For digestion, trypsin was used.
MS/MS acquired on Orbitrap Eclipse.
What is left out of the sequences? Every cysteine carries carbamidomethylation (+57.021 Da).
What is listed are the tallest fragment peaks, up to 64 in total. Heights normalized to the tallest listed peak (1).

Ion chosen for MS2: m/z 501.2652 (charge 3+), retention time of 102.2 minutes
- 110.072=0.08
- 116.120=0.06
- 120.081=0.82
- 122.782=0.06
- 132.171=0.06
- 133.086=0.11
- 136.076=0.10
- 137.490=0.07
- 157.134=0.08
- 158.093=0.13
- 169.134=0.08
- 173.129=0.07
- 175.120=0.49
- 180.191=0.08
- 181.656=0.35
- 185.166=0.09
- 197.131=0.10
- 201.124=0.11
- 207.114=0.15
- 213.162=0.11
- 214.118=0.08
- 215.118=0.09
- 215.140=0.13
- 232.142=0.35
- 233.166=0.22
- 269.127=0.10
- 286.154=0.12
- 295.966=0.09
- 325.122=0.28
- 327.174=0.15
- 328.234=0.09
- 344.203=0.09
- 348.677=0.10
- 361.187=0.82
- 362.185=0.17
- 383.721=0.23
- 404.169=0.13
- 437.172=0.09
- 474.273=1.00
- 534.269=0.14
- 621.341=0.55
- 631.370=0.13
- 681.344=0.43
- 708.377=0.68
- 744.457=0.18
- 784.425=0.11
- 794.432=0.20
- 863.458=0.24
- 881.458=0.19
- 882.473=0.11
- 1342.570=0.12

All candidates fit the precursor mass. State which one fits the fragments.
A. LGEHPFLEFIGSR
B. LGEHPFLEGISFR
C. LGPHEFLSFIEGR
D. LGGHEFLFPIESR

Answer: C

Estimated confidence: 0.99
Marked peaks:
y1 175.120
y2 232.142
y3 361.187
y4 474.273
y5 621.341
y6 708.377
b5 534.269
b6 681.344
b7 794.432
b8 881.458
y1-NH3 158.093
y2-NH3 215.118
b8-H2O 863.458
internal-LS-CO 173.129
internal-LS 201.124
imm H 110.072
imm F 120.081